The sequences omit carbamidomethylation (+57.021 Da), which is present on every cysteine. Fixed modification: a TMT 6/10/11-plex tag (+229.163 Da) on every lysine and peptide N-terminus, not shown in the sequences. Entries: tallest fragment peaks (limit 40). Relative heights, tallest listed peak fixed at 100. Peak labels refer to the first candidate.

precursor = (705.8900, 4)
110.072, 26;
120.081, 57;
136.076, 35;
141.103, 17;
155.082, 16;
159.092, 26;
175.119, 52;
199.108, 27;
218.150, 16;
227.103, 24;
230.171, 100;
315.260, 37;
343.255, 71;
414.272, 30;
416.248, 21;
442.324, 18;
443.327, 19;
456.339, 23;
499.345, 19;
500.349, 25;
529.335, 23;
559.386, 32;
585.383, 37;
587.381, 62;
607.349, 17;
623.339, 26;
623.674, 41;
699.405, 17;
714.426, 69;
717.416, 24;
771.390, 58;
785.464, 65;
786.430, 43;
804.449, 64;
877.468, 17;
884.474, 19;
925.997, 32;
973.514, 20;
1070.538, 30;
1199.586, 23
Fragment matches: 175.119: y1 +R; 623.339: y17^3; 343.255: b1 +I; 456.339: b2 +I; 585.383: b3 +E; 714.426: b4 +E; 785.464: b5 +A; 877.468: y16-NH3^2; 925.997: y17-NH3^2; 315.260: a1; 230.171: whole tag; 623.674: y17^3 M+1
Candidates: {"IIEEAPAPGLSEDLRRELGEAAVR": "90%"}
PTMs: only the fixed ones | Calculated mass: 2819.5344 Da | Error: -1.2 ppm | Cleavages seen: 7 of 23 | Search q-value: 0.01 | Protein match: GM14617p (Mccc1, Q9V9T5) | Residues the ladder does not order: P6-A7, P8-V23

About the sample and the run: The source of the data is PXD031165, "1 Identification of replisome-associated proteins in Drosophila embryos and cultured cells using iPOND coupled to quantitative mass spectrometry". Sample organism: Drosophila melanogaster. The enzyme used for digestion was trypsin. Precursors were fragmented using HCD.